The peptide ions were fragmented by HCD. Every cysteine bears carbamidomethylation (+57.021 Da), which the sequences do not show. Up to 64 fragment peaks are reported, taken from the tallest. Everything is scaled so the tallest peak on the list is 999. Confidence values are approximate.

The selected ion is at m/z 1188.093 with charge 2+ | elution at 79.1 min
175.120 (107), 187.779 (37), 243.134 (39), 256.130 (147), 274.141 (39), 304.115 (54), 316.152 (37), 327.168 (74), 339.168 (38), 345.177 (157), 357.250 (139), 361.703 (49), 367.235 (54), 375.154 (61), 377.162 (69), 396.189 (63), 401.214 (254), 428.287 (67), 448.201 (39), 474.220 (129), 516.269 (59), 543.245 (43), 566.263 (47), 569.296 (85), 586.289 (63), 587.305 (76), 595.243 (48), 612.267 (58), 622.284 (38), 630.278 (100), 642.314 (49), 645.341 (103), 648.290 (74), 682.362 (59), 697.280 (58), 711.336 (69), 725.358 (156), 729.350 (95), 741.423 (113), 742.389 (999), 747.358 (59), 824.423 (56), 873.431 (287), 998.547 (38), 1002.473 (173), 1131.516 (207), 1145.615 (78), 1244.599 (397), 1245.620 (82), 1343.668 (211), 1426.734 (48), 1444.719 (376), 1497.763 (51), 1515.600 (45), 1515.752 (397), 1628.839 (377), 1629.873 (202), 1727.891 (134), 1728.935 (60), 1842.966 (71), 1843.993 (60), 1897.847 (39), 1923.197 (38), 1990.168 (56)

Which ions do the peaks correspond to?
y1 +R 175.120, y3 +PE 401.214, y5 +PF 645.341, y6 +P 742.389, y7 +M 873.431, y8 +E 1002.473, y9 +E 1131.516, y10 +L 1244.599, y11 +V 1343.668, y12 +T 1444.719, y13 +A 1515.752, y14 +L 1628.839, b3 +SSV 274.141, b4 +A 345.177, b7 +STD 648.290, b8 +V 747.358, y6-NH3 725.358, b3-H2O 256.130, b4-H2O 327.168, b7-H2O 630.278, b8-H2O 729.350, LE internal 243.134, STD internal 304.115, TDV internal 316.152, ASTD internal 375.154

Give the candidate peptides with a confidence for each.
SSVASTDVLATVLEEMPPFPER
Assignment confidence: 99%
Not ruled out: none in contention

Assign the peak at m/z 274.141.
m/z 274.141 represents b3, namely the first 3 residues (SSV), charge 1+.

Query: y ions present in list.
y1, y3, y5, y6, y7, y8, y9, y10, y11, y12, y13 and y14.